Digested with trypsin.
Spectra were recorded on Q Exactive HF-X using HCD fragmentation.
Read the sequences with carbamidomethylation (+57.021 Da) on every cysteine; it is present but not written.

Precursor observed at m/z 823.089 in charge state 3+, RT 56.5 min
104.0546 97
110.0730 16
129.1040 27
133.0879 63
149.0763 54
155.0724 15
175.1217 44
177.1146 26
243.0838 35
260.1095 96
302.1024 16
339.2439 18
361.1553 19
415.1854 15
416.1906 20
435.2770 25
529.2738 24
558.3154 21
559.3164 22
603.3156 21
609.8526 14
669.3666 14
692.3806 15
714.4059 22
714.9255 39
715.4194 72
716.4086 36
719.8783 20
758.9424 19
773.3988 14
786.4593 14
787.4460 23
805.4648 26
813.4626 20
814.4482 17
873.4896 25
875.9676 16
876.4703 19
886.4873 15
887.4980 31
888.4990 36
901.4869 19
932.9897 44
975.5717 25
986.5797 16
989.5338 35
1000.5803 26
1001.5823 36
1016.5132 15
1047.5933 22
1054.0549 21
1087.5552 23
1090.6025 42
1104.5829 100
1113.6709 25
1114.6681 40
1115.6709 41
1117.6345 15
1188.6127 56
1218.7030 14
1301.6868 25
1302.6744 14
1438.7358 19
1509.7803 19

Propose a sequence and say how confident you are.
MQTEINGAIAHLTADNALAEIDR - firm

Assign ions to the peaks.
Imm-M 104.0546; Imm-H 110.0730; y1 175.1217; b2-NH3 243.0838; b2 260.1095; b3 361.1553; internal IAHL 435.2770; y5 603.3156; y6 716.4086; y13++ 719.8783; y7 787.4460; y17++ 875.9676; y17++ 13C 876.4703; y8 901.4869; y18++ 932.9897; y19++ 989.5338; y9 1016.5132; y20++ 1054.0549; y10 1087.5552; y21++ 1104.5829; y11 1188.6127; y12 1301.6868; y13 1438.7358; y14 1509.7803

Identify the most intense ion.
Ion y21++ is the peak at m/z 1104.5829: the last 21 residues (TEINGAIAHLTADNALAEIDR), charge 2+.

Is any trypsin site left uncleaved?
Missed sites: 0.